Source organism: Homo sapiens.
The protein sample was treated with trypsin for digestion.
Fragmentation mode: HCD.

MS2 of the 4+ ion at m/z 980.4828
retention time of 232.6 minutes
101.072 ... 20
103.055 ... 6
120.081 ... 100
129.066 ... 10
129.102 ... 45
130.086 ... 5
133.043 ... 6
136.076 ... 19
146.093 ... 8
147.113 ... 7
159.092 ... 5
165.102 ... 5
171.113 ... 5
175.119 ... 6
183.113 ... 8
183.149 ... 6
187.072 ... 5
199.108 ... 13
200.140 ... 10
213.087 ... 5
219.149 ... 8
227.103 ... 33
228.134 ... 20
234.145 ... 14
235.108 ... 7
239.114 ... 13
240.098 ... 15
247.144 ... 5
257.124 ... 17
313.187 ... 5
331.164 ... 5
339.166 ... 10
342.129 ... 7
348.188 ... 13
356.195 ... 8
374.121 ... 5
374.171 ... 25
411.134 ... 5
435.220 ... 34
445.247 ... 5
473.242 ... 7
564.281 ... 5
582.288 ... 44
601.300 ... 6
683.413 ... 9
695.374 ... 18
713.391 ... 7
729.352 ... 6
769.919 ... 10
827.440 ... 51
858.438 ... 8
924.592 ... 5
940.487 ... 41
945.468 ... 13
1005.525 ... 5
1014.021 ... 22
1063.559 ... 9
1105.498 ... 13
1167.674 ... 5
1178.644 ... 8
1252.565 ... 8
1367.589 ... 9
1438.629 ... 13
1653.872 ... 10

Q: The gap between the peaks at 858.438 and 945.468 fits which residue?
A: Subtraction gives 87.030, which matches the residue mass of serine (S) (87.032).

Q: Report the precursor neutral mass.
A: First m/z − 1.00728, then × 4: 3917.902 Da.

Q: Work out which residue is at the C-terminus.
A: K (lysine).

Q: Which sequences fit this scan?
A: KLAQLEKLQDEELDPEFVQQVADFC[Carbamidomethyl]SYIFSNSK 98%

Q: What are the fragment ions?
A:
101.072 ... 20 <imm. Q>
103.055 ... 6 <unknown>
120.081 ... 100 <imm. F>
129.066 ... 10 <unknown>
129.102 ... 45 <y1-H2O>
130.086 ... 5 <y1-NH3>
133.043 ... 6 <imm. C(cam)>
136.076 ... 19 <imm. Y>
146.093 ... 8 <unknown>
147.113 ... 7 <y1>
159.092 ... 5 <unknown>
165.102 ... 5 <unknown>
171.113 ... 5 <int VA>
175.119 ... 6 <unknown>
183.113 ... 8 <unknown>
183.149 ... 6 <unknown>
187.072 ... 5 <int AD>
199.108 ... 13 <int PE-CO>
200.140 ... 10 <int VQ-CO>
213.087 ... 5 <int DP>
219.149 ... 8 <int FV-CO>
227.103 ... 33 <int PE>
228.134 ... 20 <int VQ>
234.145 ... 14 <y2>
235.108 ... 7 <int FS>
239.114 ... 13 <unknown>
240.098 ... 15 <unknown>
247.144 ... 5 <int FV>
257.124 ... 17 <int QQ>
313.187 ... 5 <int LAQ>
331.164 ... 5 <y3-NH3>
339.166 ... 10 <unknown>
342.129 ... 7 <int DPE>
348.188 ... 13 <y3>
356.195 ... 8 <int VQQ>
374.121 ... 5 <int DEE>
374.171 ... 25 <int PEF>
411.134 ... 5 <int C[Carbamidomethyl]SY>
435.220 ... 34 <y4>
445.247 ... 5 <unknown>
473.242 ... 7 <y8(2+)>
564.281 ... 5 <y5-H2O>
582.288 ... 44 <y5>
601.300 ... 6 <int PEFVQ>
683.413 ... 9 <b6>
695.374 ... 18 <y6>
713.391 ... 7 <unknown>
729.352 ... 6 <unknown>
769.919 ... 10 <b13(2+)>
827.440 ... 51 <b14(2+)>
858.438 ... 8 <y7>
924.592 ... 5 <b8>
940.487 ... 41 <b16(2+)>
945.468 ... 13 <y8>
1005.525 ... 5 <unknown>
1014.021 ... 22 <b17(2+)>
1063.559 ... 9 <b18(2+)>
1105.498 ... 13 <y9>
1167.674 ... 5 <b10>
1178.644 ... 8 <unknown>
1252.565 ... 8 <y10>
1367.589 ... 9 <y11>
1438.629 ... 13 <y12>
1653.872 ... 10 <b14>